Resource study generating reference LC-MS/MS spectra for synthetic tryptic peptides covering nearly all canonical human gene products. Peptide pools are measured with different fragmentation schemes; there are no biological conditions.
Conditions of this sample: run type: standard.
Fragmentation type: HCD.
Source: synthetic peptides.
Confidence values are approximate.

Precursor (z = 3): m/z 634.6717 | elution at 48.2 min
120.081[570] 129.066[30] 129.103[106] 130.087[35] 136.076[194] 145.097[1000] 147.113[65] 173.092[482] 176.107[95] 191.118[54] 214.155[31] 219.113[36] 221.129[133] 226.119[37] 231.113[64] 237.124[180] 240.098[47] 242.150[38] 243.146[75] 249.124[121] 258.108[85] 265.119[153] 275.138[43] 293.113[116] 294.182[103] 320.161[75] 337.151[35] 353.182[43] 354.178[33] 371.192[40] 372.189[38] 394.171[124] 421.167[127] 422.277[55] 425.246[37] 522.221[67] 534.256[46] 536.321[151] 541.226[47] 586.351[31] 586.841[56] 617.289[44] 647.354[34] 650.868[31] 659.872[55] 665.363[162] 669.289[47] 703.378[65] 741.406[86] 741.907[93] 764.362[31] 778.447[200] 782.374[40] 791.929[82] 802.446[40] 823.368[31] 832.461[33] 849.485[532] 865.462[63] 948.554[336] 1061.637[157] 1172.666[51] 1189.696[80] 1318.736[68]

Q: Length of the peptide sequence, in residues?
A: 16 amino acid residues.

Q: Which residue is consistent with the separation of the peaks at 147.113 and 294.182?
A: Measured gap 147.069 versus residue mass 147.068: a match to phenylalanine (F).

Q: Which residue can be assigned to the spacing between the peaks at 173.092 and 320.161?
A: It works out to 147.069, which fits phenylalanine (F) (residue mass 147.068).

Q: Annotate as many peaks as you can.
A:
y1	147.113
y2	294.182
y3	422.277
y4	536.321
y5	665.363
y6	778.447
y7	849.485
y7 2+	425.246
y8	948.554
y9	1061.637
y10	1189.696
y11	1318.736
y11 2+	659.872
y12 2+	741.406
y13 2+	791.929
y14 2+	865.462
b2	173.092
b3	320.161
y1-H2O	129.103
y1-NH3	130.087
y5-H2O	647.354
y7-NH3	832.461
y10-NH3	1172.666
y10-H2O 2+	586.351
y10-NH3 2+	586.841
y11-H2O 2+	650.868
b7-H2O	823.368
a2	145.097
int. AF-CO	191.118
int. QL-CO	214.155
int. AF	219.113
int. FT-CO	221.129
int. FT-H2O	231.113
int. TY-CO	237.124
int. EQ-H2O	240.098
int. QL	242.150
int. NK	243.146
int. FT	249.124
int. EQ	258.108
int. TY	265.119
int. YE	293.113
int. EQL-H2O	353.182
int. ENK-H2O	354.178
int. EQL	371.192
int. ENK	372.189
int. TYEQ	522.221
int. YEQL	534.256
Imm-F	120.081
Imm-Y	136.076
y12 2+ isotope	741.907

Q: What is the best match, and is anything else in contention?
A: {"TAFTYEQLVALENKFK": 0.99}